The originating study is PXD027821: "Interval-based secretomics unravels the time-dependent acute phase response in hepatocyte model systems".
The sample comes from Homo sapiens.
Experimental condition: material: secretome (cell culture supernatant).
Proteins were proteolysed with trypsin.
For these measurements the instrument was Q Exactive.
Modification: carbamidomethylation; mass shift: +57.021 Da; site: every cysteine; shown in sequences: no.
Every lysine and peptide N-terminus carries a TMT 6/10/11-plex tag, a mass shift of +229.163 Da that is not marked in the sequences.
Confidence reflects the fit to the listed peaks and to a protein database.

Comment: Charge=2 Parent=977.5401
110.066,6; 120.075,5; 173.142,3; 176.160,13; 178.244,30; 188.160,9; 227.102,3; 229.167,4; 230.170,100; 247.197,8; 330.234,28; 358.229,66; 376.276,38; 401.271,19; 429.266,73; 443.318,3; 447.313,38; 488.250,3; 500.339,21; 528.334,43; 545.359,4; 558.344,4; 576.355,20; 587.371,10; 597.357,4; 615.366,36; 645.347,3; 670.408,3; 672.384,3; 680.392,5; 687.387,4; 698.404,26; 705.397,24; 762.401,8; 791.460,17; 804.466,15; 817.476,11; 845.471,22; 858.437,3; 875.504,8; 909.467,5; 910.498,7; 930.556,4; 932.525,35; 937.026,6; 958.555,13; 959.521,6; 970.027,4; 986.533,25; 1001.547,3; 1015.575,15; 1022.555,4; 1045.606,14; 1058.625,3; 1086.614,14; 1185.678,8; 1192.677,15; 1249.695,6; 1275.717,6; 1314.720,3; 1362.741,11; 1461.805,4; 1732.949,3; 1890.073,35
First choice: QAVSM[Oxidation]FLGAVEEAK, high, 99%
Bond coverage: 13 of 13
Protein's organism: Homo sapiens
Observed mass: 1953.066 Da
Order not fixed by the main ion series: none
Fragment matches:
110.066,6 none; 120.075,5 none; 173.142,3 none; 176.160,13 none; 178.244,30 none; 188.160,9 none; 227.102,3 none; 229.167,4 none; 230.170,100 cleaved tag; 247.197,8 none; 330.234,28 a_1; 358.229,66 b_1; 376.276,38 y_1; 401.271,19 a_2; 429.266,73 b_2; 443.318,3 none; 447.313,38 y_2; 488.250,3 none; 500.339,21 a_3; 528.334,43 b_3; 545.359,4 none; 558.344,4 y_3-H2O; 576.355,20 y_3; 587.371,10 a_4; 597.357,4 b_4-H2O; 615.366,36 b_4; 645.347,3 none; 670.408,3 none; 672.384,3 none; 680.392,5 none; 687.387,4 y_4-H2O; 698.404,26 b_5-CH4SO; 705.397,24 y_4; 762.401,8 b_5; 791.460,17 none; 804.466,15 y_5; 817.476,11 none; 845.471,22 b_6-CH4SO; 858.437,3 none; 875.504,8 y_6; 909.467,5 b_6; 910.498,7 none; 930.556,4 none; 932.525,35 y_7; 937.026,6 none; 958.555,13 b_7-CH4SO; 959.521,6 none; 970.027,4 none; 986.533,25 none; 1001.547,3 none; 1015.575,15 b_8-CH4SO; 1022.555,4 b_7; 1045.606,14 y_8; 1058.625,3 none; 1086.614,14 b_9-CH4SO; 1185.678,8 b_10-CH4SO; 1192.677,15 y_9; 1249.695,6 none; 1275.717,6 y_10-CH4SO; 1314.720,3 b_11-CH4SO; 1362.741,11 y_11-CH4SO; 1461.805,4 none; 1732.949,3 none; 1890.073,35 none